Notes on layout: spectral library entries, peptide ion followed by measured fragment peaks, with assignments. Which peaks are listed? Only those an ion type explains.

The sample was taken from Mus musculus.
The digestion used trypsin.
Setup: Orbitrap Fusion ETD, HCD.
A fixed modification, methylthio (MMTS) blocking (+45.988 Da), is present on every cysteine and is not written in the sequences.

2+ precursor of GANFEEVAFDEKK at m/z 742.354
(120.08 34) (immonium F)
(129.07 21) (b2)
(129.10 36) (y1-H2O)
(130.09 9) (y1-NH3)
(147.11 14) (y1)
(234.12 28) (internal-NF-CO)
(240.13 14) (internal-EK-H2O)
(243.11 52) (b3)
(249.12 10) (internal-FE-CO)
(258.14 8) (internal-EK)
(259.09 9) (internal-EE)
(262.12 14) (internal-NF)
(275.21 24) (y2)
(277.12 15) (internal-FE)
(334.14 12) (internal-AFD)
(340.15 7) (internal-EEV-H2O)
(358.16 6) (internal-EEV)
(362.18 17) (a4)
(386.24 17) (y3-H2O)
(390.18 13) (b4)
(391.16 9) (internal-NFE)
(392.15 8) (internal-FDE)
(404.25 22) (y3)
(406.16 14) (internal-FEE)
(463.18 8) (internal-AFDE)
(502.20 9) (b5-NH3)
(519.28 28) (y4)
(621.30 11) (y10 2+)
(666.35 40) (y5)
(678.33 12) (y11 2+)
(737.39 97) (y6)
(836.45 64) (y7)
(947.48 21) (y8-H2O)
(948.47 13) (y8-NH3)
(965.50 79) (y8)
(1076.53 23) (y9-H2O)
(1094.54 100) (y9)
(1241.61 44) (y10)
ID confidence: very strong